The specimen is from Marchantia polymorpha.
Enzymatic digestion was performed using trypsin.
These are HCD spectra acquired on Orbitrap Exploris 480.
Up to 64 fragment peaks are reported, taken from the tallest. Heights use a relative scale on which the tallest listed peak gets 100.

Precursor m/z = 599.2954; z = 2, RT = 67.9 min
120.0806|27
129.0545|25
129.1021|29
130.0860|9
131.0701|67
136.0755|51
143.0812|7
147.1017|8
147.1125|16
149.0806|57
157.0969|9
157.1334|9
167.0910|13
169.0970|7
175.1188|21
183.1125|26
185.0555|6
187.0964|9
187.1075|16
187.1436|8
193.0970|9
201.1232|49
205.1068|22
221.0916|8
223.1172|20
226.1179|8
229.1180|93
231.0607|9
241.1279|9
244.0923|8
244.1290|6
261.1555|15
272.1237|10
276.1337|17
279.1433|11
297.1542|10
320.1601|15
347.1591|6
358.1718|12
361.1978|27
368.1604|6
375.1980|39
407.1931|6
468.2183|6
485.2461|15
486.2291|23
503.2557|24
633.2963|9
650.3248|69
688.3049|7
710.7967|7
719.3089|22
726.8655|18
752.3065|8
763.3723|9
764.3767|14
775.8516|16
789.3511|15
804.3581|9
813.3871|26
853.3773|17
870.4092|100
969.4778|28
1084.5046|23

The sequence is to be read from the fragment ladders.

The precursor m/z of 599.2954 at charge 2+ translates to a neutral mass of 1196.576 Da.

y series read C-terminus first; origin at water plus a proton (19.018):
y1 147.1125: +128.0947 = K
y2 261.1555: +114.0430 = N
y3 375.1980: +114.0425 = N
y4 503.2557: +128.0577 = Q
y5 650.3248: +147.0691 = F
y6 813.3871: +163.0623 = Y
y7 870.4092: +57.0221 = G
y8 969.4778: +99.0686 = V
y9 1084.5046: +115.0268 = D
Final y -> MH+: 113.08 = L/I

For the matched peptide, LDVGYFQNNK, the calculated mass is 1196.583 Da. Caveat: nothing in these steps tells L from I.

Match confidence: very strong
Peak assignments: {"Imm-F": 120.0806, "y1-H2O+": 129.1021, "y1-NH3+": 130.0860, "Imm-Y": 136.0755, "y1+": 147.1125, "internal-VG": 157.0969, "internal-GY-CO": 193.0970, "a2+": 201.1232, "internal-GY": 221.0916, "b2+": 229.1180, "y2-NH3+": 244.1290, "y2+": 261.1555, "internal-DVG": 272.1237, "internal-FQ": 276.1337, "internal-VGY": 320.1601, "y3-NH3+": 358.1718, "internal-GYF": 368.1604, "y3+": 375.1980, "y6++": 407.1931, "y8++": 485.2461, "y4-NH3+": 486.2291, "y4+": 503.2557, "y5-NH3+": 633.2963, "y5+": 650.3248, "y6+": 813.3871, "y7-NH3+": 853.3773, "y7+": 870.4092, "y8+": 969.4778, "y9+": 1084.5046}